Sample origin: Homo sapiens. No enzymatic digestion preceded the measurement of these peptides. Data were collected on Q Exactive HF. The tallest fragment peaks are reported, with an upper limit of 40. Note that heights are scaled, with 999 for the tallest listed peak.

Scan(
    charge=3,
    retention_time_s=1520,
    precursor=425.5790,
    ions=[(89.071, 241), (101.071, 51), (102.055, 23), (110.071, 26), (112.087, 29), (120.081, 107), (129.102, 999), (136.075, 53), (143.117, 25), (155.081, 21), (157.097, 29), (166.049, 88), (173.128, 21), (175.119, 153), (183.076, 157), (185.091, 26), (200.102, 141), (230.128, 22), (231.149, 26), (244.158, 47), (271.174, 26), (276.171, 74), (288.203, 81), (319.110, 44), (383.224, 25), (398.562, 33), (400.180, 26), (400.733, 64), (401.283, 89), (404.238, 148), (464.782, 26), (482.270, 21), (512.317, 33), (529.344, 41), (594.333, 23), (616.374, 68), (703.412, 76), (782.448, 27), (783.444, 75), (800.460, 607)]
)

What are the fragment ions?
- y7, 800.460
- b2-NH3, 183.076
- y1, 175.119
- b2, 200.102
- Imm-F, 120.081
- y3, 401.283
- y2, 288.203
- y6, 703.412
- internal FK, 276.171
- y5, 616.374
- y7++, 400.733
- Imm-Q, 101.071
- y4, 529.344
- y4-NH3, 512.317
- Imm-R-NH3, 112.087
- internal PS-CO, 157.097
- y7-H2O, 782.448
- y2-NH3, 271.174
- internal PS, 185.091
- y8++, 464.782
- internal PSSQ, 400.180

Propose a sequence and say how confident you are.
AQFKPSSQILR
ID confidence: 0.99